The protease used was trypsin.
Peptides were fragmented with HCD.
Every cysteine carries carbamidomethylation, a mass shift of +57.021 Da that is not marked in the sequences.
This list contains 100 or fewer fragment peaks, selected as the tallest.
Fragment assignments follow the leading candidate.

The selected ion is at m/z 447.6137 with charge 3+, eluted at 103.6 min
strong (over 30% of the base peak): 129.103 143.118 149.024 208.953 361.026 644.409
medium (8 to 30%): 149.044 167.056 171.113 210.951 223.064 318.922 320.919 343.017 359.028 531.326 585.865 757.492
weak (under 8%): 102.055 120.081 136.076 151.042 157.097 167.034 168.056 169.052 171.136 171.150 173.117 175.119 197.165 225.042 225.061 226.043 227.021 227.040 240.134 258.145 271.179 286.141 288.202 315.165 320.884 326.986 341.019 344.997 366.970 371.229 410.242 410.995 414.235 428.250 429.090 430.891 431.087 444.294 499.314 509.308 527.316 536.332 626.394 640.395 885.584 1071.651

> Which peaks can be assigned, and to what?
[(102.055, "imm(E)"), (143.118, "a2"), (171.113, "b2"), (175.119, "y1"), (240.134, "LSG-H2O internal"), (258.145, "LSG internal"), (271.179, "y2-NH3"), (286.141, "VGE internal"), (288.202, "y2"), (315.165, "GEK internal"), (371.229, "EKI internal"), (414.235, "VGEK internal"), (428.250, "GEKI internal"), (444.294, "y4"), (499.314, "y9-NH3²⁺"), (527.316, "b11²⁺"), (531.326, "y5"), (536.332, "y10²⁺"), (585.865, "y11²⁺"), (626.394, "y6-H2O"), (644.409, "y6"), (757.492, "y7"), (885.584, "y8"), (1071.651, "y10")]

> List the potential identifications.
1. AVVGEKILSGVIR | secure